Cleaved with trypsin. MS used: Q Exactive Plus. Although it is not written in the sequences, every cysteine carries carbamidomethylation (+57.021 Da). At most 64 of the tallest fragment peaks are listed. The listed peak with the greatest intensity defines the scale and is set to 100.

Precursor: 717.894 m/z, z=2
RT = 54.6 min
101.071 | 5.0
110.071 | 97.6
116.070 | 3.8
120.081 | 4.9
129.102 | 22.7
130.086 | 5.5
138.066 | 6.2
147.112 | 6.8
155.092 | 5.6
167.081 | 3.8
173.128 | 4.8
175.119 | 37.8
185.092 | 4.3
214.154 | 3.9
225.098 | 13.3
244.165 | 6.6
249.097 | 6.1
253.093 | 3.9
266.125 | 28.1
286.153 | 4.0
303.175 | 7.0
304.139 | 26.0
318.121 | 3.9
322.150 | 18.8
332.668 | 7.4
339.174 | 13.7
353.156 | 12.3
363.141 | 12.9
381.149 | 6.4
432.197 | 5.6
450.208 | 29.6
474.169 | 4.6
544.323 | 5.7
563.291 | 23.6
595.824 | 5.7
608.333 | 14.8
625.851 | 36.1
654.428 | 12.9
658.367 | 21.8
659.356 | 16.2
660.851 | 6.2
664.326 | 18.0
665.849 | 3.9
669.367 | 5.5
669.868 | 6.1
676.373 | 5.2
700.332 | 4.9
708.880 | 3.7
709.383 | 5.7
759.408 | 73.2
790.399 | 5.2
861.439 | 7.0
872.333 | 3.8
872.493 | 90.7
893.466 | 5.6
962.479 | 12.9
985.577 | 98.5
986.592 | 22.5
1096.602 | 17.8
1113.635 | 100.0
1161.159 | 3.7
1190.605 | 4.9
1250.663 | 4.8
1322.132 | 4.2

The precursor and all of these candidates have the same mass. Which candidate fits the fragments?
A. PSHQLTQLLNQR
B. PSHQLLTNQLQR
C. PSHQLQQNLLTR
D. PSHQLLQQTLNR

Final answer: B, PSHQLLTNQLQR.

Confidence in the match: secure, 99%
Identified fragments:
101.071  immonium Q
110.071  immonium H
167.081  b2-H2O
175.119  y1
185.092  b2
225.098  internal SH
266.125  internal HQ
286.153  y2-NH3
303.175  y2
304.139  b3-H2O
322.150  b3
353.156  internal SHQ
432.197  b4-H2O
450.208  b4
544.323  y4
563.291  b5
625.851  y10(2+)
658.367  y5
659.356  b6-NH3
660.851  y11-NH3(2+)
669.367  y11(2+)
669.868  y11(2+) M+1
676.373  b6
709.383  parent-NH3(2+)
759.408  y6
872.493  y7
985.577  y8
1096.602  y9-NH3
1113.635  y9